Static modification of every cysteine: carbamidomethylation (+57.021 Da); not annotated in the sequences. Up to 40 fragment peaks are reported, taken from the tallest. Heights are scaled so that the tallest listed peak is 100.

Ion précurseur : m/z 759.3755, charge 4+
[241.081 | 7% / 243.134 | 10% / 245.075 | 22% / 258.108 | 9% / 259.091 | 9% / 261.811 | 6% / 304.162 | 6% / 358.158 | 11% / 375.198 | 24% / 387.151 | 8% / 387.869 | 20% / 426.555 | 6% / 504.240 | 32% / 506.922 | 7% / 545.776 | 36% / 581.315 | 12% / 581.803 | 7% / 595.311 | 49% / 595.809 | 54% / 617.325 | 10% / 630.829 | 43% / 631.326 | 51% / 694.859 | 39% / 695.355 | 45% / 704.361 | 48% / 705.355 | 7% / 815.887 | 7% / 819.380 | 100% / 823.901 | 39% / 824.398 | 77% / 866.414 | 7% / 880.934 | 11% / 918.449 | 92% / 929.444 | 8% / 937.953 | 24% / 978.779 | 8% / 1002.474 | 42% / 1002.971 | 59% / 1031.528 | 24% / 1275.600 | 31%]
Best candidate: LRAGAHGQNANVAQEELDEIVDSIEAER
Probability correct: 99%
Other possibilities: none
Chemical formula: C125H204N40O48
Explained intensity: 84%
Neutral mass: 3033.473 Da
Residues whose order the peaks leave open: L1-N11, E27-R28
Interpreted peaks:
- 819.380: y7
- 918.449: y8
- 1002.971: b19^2 13C
- 595.809: b12^2 13C
- 631.326: b13^2 13C
- 595.311: b12^2
- 704.361: y6
- 695.355: b14^2 13C
- 630.829: b13^2
- 1002.474: b19^2
- 694.859: b14^2
- 823.901: b16^2
- 545.776: b11^2
- 504.240: y4
- 1275.600: y11
- 1031.528: y9
- 375.198: y3
- 937.953: b18^2
- 245.075: int DE
- 358.158: int ELD
- 617.325: y5
- 243.134: int EL
- 258.108: int QE
- 259.091: int EE
- 387.151: int QEE
- 929.444: b18-17^2
- 241.081: int EE-18
- 304.162: y2

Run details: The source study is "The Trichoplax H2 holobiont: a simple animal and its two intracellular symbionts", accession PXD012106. Source species: Trichoplax sp. H2. Sample conditions: material: whole animals. Proteolytic enzyme: trypsin. The spectra come from Q Exactive, and fragmentation was by HCD.